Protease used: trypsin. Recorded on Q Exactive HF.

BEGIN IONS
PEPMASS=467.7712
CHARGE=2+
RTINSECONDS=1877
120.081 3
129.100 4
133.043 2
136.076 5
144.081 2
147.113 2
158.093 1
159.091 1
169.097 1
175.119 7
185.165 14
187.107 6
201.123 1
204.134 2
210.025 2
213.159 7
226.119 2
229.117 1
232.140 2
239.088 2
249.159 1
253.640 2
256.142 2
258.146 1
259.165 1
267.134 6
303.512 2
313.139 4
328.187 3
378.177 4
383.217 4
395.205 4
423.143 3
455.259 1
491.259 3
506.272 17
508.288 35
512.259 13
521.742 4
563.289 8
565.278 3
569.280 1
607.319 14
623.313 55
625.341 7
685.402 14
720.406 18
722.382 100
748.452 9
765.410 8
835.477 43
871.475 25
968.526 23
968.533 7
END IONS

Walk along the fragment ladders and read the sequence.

The precursor at m/z 467.7712 with charge 2+ has a neutral mass of 933.528 Da.

y series from the C-terminal end, starting value H2O + H+ (19.018):
y1 175.119: +156.101 = R
y2 232.140: +57.021 = G
y3 395.205: +163.065 = Y
y4 508.288: +113.083 = L/I
y5 623.313: +115.025 = D
y6 722.382: +99.069 = V
Remaining mass between the last y ion and MH+: 212.15 = maybe L/I + V; order not shown

Partial sequence: [212.15 Da]VDLYGR. I and L are not distinguished.

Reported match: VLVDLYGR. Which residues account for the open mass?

- VL: calculated 212.152, observed 212.15
The peptide's calculated mass is 933.528 Da.

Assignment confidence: secure
What each peak is: 175.12 is y1, 232.14 is y2, 395.21 is y3, 508.29 is y4, 623.31 is y5, 722.38 is y6, 213.16 is b2, 158.09 is y1-NH3, 378.18 is y3-NH3, 491.26 is y4-NH3, 185.17 is a2, 201.12 is internal DL-CO, 229.12 is internal DL, 328.19 is internal LVD, 136.08 is Y immonium